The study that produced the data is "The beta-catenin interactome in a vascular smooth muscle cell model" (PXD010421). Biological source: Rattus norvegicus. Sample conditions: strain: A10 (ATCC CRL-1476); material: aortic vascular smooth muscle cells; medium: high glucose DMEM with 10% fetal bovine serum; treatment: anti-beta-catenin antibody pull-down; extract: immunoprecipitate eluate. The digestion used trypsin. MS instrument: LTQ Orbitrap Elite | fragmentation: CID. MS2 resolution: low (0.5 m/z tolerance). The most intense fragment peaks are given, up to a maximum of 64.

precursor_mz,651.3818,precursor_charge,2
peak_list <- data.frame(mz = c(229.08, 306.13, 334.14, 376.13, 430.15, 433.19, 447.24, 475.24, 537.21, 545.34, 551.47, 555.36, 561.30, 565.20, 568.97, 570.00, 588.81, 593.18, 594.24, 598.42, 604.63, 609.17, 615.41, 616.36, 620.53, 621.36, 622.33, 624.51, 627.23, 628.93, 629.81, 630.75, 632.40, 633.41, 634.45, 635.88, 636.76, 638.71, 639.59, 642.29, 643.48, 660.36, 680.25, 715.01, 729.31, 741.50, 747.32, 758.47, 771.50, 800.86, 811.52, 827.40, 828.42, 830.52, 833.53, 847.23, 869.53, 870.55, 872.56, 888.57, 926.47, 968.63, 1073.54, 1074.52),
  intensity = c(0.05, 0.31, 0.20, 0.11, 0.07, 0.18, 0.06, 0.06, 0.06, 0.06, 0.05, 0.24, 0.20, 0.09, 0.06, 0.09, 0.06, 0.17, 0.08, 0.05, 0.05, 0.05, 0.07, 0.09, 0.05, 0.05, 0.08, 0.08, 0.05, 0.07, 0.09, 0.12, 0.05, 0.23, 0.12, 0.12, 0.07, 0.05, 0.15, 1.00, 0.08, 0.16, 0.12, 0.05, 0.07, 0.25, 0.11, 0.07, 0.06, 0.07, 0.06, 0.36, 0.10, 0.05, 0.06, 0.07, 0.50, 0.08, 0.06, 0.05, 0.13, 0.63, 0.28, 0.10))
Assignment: [Carbamidomethyl]-YIVQVSPLGIR
Match confidence: 0.65
Other contenders: anything else, probability 0.35
Precursor neutral mass: 1300.749 Da
Assigned peaks: 306.13 is a2+, 334.14 is b2+, 433.19 is b3+, 555.36 is y5+, 561.30 is b4+, 632.40 is a5+, 660.36 is b5+, 729.31 is b6-H2O+, 741.50 is y7+, 747.32 is b6+, 827.40 is b7-NH3+, 828.42 is b7-NH3+ 13C, 869.53 is y8+, 870.55 is y8+ 13C, 968.63 is y9+